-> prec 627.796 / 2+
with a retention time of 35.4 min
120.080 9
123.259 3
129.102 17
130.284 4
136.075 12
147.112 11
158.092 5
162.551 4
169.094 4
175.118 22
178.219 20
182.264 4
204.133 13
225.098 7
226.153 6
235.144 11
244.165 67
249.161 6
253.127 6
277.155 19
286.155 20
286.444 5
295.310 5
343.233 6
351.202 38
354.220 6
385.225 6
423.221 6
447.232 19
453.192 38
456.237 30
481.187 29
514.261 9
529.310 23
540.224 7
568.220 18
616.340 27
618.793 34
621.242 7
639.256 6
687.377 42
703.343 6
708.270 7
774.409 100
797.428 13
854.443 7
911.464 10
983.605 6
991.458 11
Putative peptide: C[+39.9949]SLHSASPASVR [70%]; another sequence or form [30%]
Precursor neutral mass: 1253.577 Da
Annotation:
158.092,y1-NH3
175.118,y1
225.098,internal HS
447.232,y9-H2O++
453.192,a4
456.237,y9++
481.187,b4
529.310,y5
540.224,a5
568.220,b5
616.340,y6
618.793,prec-H2O++
621.242,b6-H2O
639.256,b6
687.377,y7
708.270,b7-H2O
774.409,y8
911.464,y9

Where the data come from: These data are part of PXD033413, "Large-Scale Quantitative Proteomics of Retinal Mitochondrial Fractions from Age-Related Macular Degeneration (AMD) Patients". The sample was obtained from Homo sapiens. Recorded for this sample: material: retinal pigment epithelium, organelle-enriched fraction; clinical group: early AMD (Minnesota Grading System stage 2). Protease: trypsin. The mass spectrometer used for acquisition was Orbitrap Fusion Lumos.